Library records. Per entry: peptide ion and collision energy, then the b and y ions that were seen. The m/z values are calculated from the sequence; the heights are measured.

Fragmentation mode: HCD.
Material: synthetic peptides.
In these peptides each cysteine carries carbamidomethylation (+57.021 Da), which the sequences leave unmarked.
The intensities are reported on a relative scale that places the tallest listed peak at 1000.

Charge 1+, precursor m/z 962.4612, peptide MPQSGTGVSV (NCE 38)
(118.086,31) = y1|(205.118,430) = y2|(229.101,341) = b2|(304.187,32) = y3|(357.159,1000) = b3|
(444.191,349) = b4|(501.213,95) = b5|(602.260,63) = b6|(606.309,36) = y7|(659.282,124) = b7|
(758.350,43) = b8|(831.421,62) = y9

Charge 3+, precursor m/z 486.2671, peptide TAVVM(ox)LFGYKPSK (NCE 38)
(147.113,186) = y1|(173.092,793) = b2|(234.145,171) = y2|(272.160,150) = b3|(331.198,1000) = y3|
(340.192,22) = y6++|(371.229,98) = b4|(413.727,91) = y7++|(459.293,246) = y4|(470.269,76) = y8++|
(518.264,39) = b5|(543.786,96) = y9++|(593.320,62) = y10++|(622.356,85) = y5|(679.377,555) = y6|
(826.446,529) = y7|(939.530,324) = y8|(1086.565,58) = y9

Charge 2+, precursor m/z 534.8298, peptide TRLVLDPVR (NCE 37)
(175.119,258) = y1|(258.156,48) = b2|(274.187,9) = y2|(292.200,1) = b5++|(349.713,11) = y6++|
(371.240,1000) = y3|(398.240,4) = b7++|(470.309,29) = b4|(484.306,8) = y8++|(486.267,16) = y4|
(583.393,41) = b5|(599.351,41) = y5|(698.420,761) = y6|(795.472,14) = b7|(811.504,73) = y7|
(894.541,20) = b8

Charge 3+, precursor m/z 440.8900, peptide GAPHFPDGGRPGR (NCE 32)
(129.066,31) = b2|(165.100,10) = y3++|(175.119,40) = y1|(226.119,12) = b3|(232.140,5) = y2|
(243.151,5) = y4++|(271.662,5) = y5++|(300.172,703) = y6++|(329.193,102) = y3|(357.686,42) = y7++|
(363.178,33) = b4|(406.212,651) = y8++|(479.746,1000) = y9++|(510.246,30) = b5|(548.276,256) = y10++|
(596.802,96) = y11++|(599.337,55) = y6|(714.364,14) = y7|(722.326,7) = b7|(811.417,83) = y8|
(958.485,11) = y9

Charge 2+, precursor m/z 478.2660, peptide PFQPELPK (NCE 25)
(147.113,37) = y1|(244.166,366) = y2|(245.128,510) = b2|(356.205,6) = y6++|(357.250,110) = y3|
(373.187,568) = b3|(429.740,31) = y7++|(486.292,28) = y4|(583.345,1000) = y5|(599.282,78) = b5|
(711.404,563) = y6|(809.419,9) = b7|(858.472,503) = y7

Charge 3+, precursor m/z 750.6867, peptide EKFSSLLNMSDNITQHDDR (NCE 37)
(175.119,668) = y1|(258.145,152) = b2|(271.620,72) = y4++|(290.142,803) = b5++|(290.146,803) = y2|
(386.173,90) = y6++|(492.245,46) = b4|(499.736,38) = y8++|(542.232,464) = y4|(666.286,42) = y11++|
(670.290,311) = y5|(723.307,43) = y12++|(771.338,1000) = y6|(884.422,210) = y7|(998.465,335) = y8|
(1113.492,263) = y9|(1200.524,449) = y10|(1331.564,149) = y11|(1445.607,176) = y12|(1558.691,60) = y13

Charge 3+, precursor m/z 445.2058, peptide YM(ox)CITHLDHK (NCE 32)
(147.113,379) = y1|(284.172,1000) = y2|(311.106,218) = b2|(325.174,132) = y5++|(375.698,131) = y6++|
(399.199,246) = y3|(411.667,21) = b6++|(432.240,103) = y7++|(471.137,135) = b3|(512.283,452) = y4|
(525.723,23) = b8++|(585.773,290) = y9++|(649.342,383) = y5|(750.389,632) = y6|(863.473,186) = y7|
(1023.504,55) = y8|(1050.438,29) = b8

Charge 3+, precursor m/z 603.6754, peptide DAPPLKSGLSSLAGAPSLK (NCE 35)
(147.113,465) = y1|(187.071,196) = b2|(222.644,14) = y4++|(260.197,200) = y2|(284.124,72) = b3|
(322.192,45) = y7++|(347.229,80) = y3|(355.198,16) = b7++|(378.734,29) = y8++|(381.177,18) = b4|
(440.250,23) = b9++|(444.282,749) = y4|(494.261,19) = b5|(515.319,123) = y5|(527.282,64) = b11++|
(572.340,957) = y6|(643.377,1000) = y7|(658.383,77) = y14++|(756.461,124) = y8|(763.451,179) = y16++|
(766.409,43) = b8|(811.977,190) = y17++|(843.493,77) = y9|(879.493,26) = b9|(930.525,69) = y10|
(966.525,19) = b10|(1053.557,47) = b11|(1100.631,22) = y12|(1187.663,29) = y13